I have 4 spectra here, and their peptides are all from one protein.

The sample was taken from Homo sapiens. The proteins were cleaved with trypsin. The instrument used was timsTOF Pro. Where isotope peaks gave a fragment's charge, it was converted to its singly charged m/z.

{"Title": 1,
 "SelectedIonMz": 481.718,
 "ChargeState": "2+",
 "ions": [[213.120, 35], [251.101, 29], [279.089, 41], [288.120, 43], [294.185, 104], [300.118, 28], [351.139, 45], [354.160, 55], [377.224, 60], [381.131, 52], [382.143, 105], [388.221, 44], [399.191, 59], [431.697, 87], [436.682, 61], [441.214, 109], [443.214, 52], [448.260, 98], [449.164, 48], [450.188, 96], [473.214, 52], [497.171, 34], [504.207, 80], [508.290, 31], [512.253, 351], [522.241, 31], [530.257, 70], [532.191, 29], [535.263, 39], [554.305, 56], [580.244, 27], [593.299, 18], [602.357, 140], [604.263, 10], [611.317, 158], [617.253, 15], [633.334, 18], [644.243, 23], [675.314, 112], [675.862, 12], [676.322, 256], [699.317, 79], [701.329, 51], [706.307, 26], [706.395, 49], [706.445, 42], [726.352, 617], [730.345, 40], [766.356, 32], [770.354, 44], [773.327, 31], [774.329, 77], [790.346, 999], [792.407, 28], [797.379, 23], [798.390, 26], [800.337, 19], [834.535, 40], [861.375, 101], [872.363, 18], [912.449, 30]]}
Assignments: y2 +FK (294.185) | y3 +M[+15.9949] (441.214) | y4 +A (512.253) | y5 +Y (675.314) | y6 +D (790.346) | y7 +A (861.375) | b3 +TAD (288.120) | y5-CH4SO (611.317) | y6-NH3 (773.327) | y7-CH4SO (797.379) | b5-H2O (504.207) | int(YAM[+15.9949]) (382.143) | int(DYAM[+15.9949]) (497.171)
ID: TADYAM[+15.9949]FK (0.99)

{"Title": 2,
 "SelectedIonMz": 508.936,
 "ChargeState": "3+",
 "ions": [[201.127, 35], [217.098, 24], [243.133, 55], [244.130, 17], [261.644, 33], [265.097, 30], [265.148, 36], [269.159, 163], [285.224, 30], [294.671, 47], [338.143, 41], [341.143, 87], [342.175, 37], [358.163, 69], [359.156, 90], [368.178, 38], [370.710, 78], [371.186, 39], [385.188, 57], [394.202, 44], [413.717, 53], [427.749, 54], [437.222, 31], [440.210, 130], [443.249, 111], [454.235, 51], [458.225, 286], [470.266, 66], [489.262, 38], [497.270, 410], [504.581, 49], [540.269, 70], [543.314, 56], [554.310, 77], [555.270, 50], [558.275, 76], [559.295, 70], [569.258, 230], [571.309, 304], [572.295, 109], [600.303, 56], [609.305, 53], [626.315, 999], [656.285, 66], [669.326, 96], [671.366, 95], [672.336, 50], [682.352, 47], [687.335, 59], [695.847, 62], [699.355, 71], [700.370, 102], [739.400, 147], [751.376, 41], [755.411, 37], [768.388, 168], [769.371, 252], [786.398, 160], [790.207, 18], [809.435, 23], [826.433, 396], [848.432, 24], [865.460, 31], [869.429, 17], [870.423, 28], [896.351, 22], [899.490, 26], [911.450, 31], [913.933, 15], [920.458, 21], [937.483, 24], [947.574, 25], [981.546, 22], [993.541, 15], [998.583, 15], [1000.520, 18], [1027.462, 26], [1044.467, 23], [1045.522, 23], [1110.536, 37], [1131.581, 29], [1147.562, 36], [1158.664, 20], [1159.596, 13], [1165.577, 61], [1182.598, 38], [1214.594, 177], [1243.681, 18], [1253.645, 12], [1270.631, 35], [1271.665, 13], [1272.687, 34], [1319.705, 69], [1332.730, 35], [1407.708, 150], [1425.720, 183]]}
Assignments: y2 +LH (269.159) | y4 +DI (497.270) | y5 +E (626.315) | y6 +L (739.400) | y7 +S (826.433) | y7 2+ (413.717) | y10 +DLQ (1182.598) | y12 +DK (1425.720) | b4 (458.225) | b5 +L (571.309) | b6 +Q (699.355) | b7 +S (786.398) | b8 +L (899.490) | y10-NH3 (1165.577) | y12-H2O (1407.708) | b4-H2O (440.210) | b7-H2O (768.388) | b7-NH3 (769.371) | b7-NH3 2+ (385.188) | a5 (543.314) | a6 (671.366) | int(LE) (243.133) | int(DK) (244.130) | int(LED) (358.163) | int(DKD) (359.156)
ID: VDKDLQSLEDILH (0.99)

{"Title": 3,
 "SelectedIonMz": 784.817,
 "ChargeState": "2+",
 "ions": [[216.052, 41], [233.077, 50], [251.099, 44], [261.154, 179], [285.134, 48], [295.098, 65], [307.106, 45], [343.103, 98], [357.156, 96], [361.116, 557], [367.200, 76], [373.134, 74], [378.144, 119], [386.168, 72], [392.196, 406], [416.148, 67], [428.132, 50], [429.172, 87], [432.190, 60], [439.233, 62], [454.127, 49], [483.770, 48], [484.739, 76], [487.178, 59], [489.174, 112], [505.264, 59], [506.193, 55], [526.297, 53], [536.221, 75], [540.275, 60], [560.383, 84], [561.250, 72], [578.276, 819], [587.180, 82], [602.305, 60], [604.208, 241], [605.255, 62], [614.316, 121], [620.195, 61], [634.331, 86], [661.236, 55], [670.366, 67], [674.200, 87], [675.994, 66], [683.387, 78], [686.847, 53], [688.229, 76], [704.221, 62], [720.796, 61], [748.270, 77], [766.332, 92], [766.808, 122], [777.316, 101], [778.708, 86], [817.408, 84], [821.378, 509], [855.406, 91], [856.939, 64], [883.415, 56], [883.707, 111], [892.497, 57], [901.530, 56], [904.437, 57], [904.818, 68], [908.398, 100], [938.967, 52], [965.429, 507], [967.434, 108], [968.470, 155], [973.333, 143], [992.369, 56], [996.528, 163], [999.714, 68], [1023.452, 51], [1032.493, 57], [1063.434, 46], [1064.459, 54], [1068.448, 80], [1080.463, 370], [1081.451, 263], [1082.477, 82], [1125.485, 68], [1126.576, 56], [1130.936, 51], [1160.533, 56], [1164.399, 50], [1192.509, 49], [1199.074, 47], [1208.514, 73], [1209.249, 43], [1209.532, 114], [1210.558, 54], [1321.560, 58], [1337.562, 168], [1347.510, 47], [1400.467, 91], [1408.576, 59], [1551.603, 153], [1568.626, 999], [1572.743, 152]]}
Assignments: y2 +NK (261.154) | y3 +M (392.196) | y4 +W (578.276) | y6 +GW (821.378) | y7 +S (908.398) | y8 +G (965.429) | y9 +D (1080.463) | y10 +Q (1208.514) | y11 +E (1337.562) | y12 +A (1408.576) | b3 +C[+57.0215]AE (361.116) | b4 +Q (489.174) | b5 +D (604.208) | b6 +G (661.236) | b7 +S (748.270) | y4-NH3 (561.250) | y9-NH3 (1063.434) | b3-H2O (343.103) | b5-NH3 (587.180) | b9-H2O (973.333) | precursor (1568.626) | int(EQD) (373.134)
ID: C[+57.0215]AEQDGSGWWMNK (0.99)

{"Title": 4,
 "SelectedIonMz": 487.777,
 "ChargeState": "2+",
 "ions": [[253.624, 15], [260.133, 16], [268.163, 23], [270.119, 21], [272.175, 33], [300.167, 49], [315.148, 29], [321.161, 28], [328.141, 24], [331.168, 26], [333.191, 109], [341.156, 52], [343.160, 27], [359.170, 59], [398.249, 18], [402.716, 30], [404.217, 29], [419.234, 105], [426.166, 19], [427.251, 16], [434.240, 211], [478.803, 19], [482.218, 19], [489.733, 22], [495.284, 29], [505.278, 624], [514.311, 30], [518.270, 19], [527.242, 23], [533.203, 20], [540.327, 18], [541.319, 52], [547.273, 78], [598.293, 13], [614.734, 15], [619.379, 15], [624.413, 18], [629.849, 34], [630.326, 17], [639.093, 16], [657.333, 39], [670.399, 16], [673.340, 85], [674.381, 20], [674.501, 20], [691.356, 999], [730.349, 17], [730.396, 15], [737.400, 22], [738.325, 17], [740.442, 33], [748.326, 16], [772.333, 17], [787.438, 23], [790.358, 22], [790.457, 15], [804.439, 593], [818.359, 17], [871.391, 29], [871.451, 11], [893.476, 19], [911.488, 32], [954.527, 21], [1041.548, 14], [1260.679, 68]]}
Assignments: y2 +WK (333.191) | y3 +T (434.240) | y4 +A (505.278) | y5 +W (691.356) | y6 +I (804.439) | b5 (541.319) | y5-H2O (673.340) | int(WAT) (359.170)
ID: GIIWATWK (0.99)

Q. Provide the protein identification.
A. Fibrinogen gamma chain (FGG, P02679).

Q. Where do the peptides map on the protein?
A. VDKDLQSLEDILH (62-74), TADYAMFK (285-292), CAEQDGSGWWMNK (352-364), GIIWATWK (392-399).

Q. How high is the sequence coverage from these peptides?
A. 42 out of 453 residues (9%).